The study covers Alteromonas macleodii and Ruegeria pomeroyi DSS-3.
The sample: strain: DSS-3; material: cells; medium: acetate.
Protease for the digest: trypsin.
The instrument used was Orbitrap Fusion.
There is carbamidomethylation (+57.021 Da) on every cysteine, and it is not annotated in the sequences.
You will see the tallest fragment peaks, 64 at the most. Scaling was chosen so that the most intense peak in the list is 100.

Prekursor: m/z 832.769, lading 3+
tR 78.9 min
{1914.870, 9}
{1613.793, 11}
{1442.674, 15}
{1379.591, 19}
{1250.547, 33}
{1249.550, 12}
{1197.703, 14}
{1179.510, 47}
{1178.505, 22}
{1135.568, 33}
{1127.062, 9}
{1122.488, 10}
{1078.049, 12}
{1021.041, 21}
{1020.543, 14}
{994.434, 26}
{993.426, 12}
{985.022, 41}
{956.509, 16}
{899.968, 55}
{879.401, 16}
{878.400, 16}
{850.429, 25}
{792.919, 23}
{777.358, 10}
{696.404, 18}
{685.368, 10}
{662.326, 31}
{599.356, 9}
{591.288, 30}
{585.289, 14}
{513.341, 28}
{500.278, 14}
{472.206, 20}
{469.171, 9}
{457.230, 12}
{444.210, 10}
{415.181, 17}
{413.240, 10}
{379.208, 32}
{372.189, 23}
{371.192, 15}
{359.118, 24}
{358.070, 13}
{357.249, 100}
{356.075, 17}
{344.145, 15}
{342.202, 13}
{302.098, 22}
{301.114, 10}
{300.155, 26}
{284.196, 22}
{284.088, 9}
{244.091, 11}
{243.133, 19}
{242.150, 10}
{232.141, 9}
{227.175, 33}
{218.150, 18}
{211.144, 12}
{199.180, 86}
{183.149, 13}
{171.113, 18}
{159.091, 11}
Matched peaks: 357.249 = y3, 199.180 = a2, 899.968 = y17^2+, 985.022 = y19^2+, 1135.568 = y22^2+, 227.175 = b2, 513.341 = y5, 850.429 = y16^2+, 359.118 = internal-DDAG, 792.919 = y15^2+, 302.098 = internal-DDA, 1021.041 = y20^2+ M+1, 415.181 = internal-LDDA, 956.509 = y18^2+, 344.145 = internal-LDD, 1020.543 = y20^2+, 585.289 = b6, 1197.703 = y11, 342.202 = b3, 183.149 = internal-PL-28, 1078.049 = y21^2+, 211.144 = internal-PL, 457.230 = b4, 244.091 = internal-DAG, 242.150 = internal-AGI, 1127.062 = y22-17^2+, 599.356 = y11^2+
Assignment: LLDDAGIVDTNGDGVREKDGVPLK
Probability correct: 0.99
Protein's organism: Ruegeria pomeroyi
Probably co-isolated: GIIEAGQDTDAPDFGR (2+, m/z 831.39): 171.113 = b2, 232.141 = y2, 284.196 = b3, 379.208 = y3, 413.240 = b4, 591.288 = y5, 662.326 = y6, 777.358 = y7, 878.400 = y8, 993.426 = y9, 1178.505 = y11, 1249.550 = y12